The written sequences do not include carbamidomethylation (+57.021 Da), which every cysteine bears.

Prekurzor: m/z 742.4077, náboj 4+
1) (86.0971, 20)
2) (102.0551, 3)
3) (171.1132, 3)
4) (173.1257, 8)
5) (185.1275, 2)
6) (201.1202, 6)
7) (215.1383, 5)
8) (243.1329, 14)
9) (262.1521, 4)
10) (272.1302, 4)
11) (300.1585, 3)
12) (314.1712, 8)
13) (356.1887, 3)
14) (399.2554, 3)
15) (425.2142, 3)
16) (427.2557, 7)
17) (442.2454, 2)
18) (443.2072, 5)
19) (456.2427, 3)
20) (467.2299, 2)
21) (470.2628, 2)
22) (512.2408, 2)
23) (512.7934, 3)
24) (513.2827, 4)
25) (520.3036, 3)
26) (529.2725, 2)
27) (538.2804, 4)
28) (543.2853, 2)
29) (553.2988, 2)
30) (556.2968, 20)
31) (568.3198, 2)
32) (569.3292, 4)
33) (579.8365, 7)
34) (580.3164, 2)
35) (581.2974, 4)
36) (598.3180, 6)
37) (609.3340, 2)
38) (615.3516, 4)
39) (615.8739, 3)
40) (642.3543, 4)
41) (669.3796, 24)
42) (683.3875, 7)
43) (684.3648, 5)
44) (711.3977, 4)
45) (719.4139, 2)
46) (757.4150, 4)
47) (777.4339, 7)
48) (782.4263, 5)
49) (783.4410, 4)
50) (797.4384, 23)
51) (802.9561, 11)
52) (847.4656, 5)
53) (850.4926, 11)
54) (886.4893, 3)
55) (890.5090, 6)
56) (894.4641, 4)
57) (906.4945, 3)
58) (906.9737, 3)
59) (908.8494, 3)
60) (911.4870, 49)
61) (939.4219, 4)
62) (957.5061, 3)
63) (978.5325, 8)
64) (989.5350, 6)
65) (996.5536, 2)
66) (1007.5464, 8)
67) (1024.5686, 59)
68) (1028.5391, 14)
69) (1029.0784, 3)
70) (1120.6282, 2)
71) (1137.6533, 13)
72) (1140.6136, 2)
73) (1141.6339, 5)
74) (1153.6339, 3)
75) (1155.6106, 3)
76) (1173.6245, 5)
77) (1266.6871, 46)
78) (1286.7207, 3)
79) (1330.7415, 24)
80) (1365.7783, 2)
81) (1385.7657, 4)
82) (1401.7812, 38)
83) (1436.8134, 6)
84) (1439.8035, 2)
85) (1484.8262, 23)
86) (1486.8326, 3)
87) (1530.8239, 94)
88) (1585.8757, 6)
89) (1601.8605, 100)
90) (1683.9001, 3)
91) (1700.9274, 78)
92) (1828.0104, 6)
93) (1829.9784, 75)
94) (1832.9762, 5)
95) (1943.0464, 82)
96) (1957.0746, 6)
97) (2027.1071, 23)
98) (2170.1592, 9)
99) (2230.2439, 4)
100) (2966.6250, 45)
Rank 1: IEALELQNLLEVAEATAIAAEVRKESR
Assignment confidence: 99%
Next best: nothing close
Theoretical neutral mass: 2965.6084 Da
Share of listed intensity explained: 78%
Bonds covered: 17 of 26
Neutral mass: 2965.602 Da
Assigned peaks:
ion	m/z
y2	262.1521
y10^2+	579.8365
y11^2+	615.3516
y12	1330.7415
y13	1401.7812
y14	1530.8239
y15	1601.8605
y16	1700.9274
y17	1829.9784
y18	1943.0464
y20	2170.1592
y23^3+	847.4656
y25^3+	908.8494
b2	243.1329
b3	314.1712
b4	427.2557
b5	556.2968
b6	669.3796
b7	797.4384
b8	911.4870
b9	1024.5686
b10	1137.6533
b11	1266.6871
b12	1365.7783
b13	1436.8134
y7-NH3	886.4893
y8-NH3	957.5061
y9-NH3	1028.5391
y10-NH3	1141.6339
y14-NH3^2+	757.4150
y16-NH3	1683.9001
y17-H2O^2+	906.4945
y17-NH3^2+	906.9737
y21-H2O^2+	1140.6136
b5-H2O	538.2804
b8-NH3	894.4641
b9-NH3	1007.5464
b10-NH3	1120.6282
a2	215.1383
precursor	2966.6250
int(VA)	171.1132
int(AL)	185.1275
int(NLLE)	470.2628
immonium L/I	86.0971
immonium E	102.0551

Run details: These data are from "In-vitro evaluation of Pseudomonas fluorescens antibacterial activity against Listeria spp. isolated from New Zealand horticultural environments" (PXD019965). The material is from Pseudomonas fluorescens. Proteins were digested with trypsin. Instrument = TripleTOF 6600.